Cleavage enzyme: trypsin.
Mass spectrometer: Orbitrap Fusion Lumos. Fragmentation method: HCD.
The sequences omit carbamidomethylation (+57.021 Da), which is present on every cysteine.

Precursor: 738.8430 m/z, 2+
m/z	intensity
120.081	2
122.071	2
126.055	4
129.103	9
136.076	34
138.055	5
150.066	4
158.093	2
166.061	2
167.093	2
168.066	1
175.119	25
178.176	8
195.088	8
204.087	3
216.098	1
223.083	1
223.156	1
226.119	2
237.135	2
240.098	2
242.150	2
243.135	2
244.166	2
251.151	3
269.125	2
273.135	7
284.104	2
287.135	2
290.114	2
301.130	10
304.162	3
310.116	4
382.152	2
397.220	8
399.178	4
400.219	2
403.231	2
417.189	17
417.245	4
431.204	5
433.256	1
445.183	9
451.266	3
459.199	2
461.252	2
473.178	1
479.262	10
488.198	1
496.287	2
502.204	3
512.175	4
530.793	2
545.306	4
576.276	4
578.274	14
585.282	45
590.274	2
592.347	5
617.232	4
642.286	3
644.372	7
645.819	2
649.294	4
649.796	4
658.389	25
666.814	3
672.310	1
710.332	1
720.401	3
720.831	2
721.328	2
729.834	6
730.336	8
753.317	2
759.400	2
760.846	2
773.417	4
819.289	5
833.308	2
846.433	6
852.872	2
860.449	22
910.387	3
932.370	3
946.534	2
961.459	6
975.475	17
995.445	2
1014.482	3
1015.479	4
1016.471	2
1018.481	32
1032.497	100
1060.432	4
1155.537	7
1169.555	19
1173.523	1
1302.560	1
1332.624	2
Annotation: 175.12 y1 +R; 304.16 y2 +E; 417.25 y3 +L; 545.31 y4 +Q; 658.39 y5 +L; 773.42 y6 +D; 860.45 y7 +S; 975.48 y8 +D; 1032.50 y9 +G; 1169.56 y10 +H; 585.28 y10^2; 1332.62 y11 +Y; 666.81 y11^2; 710.33 y12^2 +S; 445.18 b4; 502.20 b5 +G; 617.23 b6 +D; 819.29 b8 +SD; 932.37 b9 +L; 1060.43 b10 +Q; 1173.52 b11 +L; 1302.56 b12 +E; 158.09 y1-NH3; 287.14 y2-NH3; 400.22 y3-NH3; 1014.48 y9-H2O; 1015.48 y9-NH3; 576.28 y10-H2O^2; 290.11 b3-H2O; 417.19 a4; 729.83 precursor-H2O^2; 167.09 internal HG-CO; 195.09 internal HG; 242.15 internal LQ; 243.14 internal LE; 273.14 internal YH-CO; 301.13 internal YH; 310.12 internal HGD; 473.18 internal YHGD; 136.08 imm(Y); 730.34 precursor-H2O^2 M+1
Interpretation: GSYHGDSDLQLER
Certainty: 0.99
Formula: C61H93N19O24
Bonds covered: 12 of 12
Specificity: one end was not made by the enzyme
Residues the ladder does not order: none